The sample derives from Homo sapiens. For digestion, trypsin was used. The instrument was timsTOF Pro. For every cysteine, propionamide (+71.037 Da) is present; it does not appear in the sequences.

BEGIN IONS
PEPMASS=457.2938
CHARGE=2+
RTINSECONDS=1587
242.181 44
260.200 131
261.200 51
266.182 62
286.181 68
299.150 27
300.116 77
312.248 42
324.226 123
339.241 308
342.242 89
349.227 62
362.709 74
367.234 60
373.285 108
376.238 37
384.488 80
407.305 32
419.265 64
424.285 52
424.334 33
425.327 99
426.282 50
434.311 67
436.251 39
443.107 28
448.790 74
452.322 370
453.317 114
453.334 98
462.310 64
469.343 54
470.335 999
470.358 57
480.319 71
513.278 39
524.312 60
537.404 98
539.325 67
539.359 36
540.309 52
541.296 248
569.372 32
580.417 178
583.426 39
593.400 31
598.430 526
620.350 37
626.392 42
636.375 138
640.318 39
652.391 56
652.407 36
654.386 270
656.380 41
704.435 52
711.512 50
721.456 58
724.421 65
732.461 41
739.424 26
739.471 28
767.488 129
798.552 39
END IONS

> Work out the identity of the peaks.
470.335: y4, 598.430: y5, 452.322: y4-H2O, 339.241: int IKP, 654.386: b6, 541.296: b5, 636.375: b6-H2O, 260.200: y2, 373.285: y3, 711.512: y6, 626.392: a6, 798.552: y7

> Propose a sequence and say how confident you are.
DSIKPLLK
ID confidence: 0.99
Runners-up: nothing close

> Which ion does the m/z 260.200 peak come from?
The peak at m/z 260.200 is y2: the last 2 residues (LK), charge 1+.

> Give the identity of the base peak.
Peak at m/z 470.335, assigned y4: the last 4 residues (PLLK), charge 1+.

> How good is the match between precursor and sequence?
The deviation from the calculated m/z of 457.2895 is +9.4 ppm.